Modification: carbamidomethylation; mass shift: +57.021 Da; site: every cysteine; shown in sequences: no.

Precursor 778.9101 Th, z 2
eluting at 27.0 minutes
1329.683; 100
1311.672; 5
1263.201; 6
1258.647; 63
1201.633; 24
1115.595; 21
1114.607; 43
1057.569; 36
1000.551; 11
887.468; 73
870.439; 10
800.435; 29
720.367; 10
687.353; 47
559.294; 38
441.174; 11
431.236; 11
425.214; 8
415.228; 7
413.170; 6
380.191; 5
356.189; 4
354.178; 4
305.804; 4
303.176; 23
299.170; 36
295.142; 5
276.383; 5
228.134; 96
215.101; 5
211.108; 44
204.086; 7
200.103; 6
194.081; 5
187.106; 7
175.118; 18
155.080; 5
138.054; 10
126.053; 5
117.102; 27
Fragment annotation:
m/z 175.118: y1 +R
m/z 303.176: y2 +Q
m/z 431.236: y3 +Q
m/z 559.294: y4 +Q
m/z 687.353: y5 +Q
m/z 800.435: y6 +L
m/z 887.468: y7 +S
m/z 1000.551: y8 +L
m/z 1057.569: y9 +G
m/z 1114.607: y10 +G
m/z 1201.633: y11 +S
m/z 1258.647: y12 +G
m/z 1329.683: y13 +A
m/z 228.134: b2 +VQ
m/z 299.170: b3 +A
m/z 356.189: b4 +G
m/z 870.439: y7-NH3
m/z 1311.672: y13-H2O
m/z 720.367: y14-H2O^2
m/z 211.108: b2-NH3
m/z 425.214: b5-H2O
m/z 200.103: internal QA
Ranking:
1. VQAGSGGLSLQQQQR: very strong
Modified residues: none
Explained intensity: 84%
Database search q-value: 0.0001
Source protein: RuvB-like helicase (TGGT1_219590, S7V1Q8)
Organism: Toxoplasma gondii
Neutral mass: 1555.806 Da

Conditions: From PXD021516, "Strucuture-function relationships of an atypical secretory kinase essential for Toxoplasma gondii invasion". Species of origin: Toxoplasma gondii GT1. Digested with trypsin. The peptides were measured on Q Exactive Plus.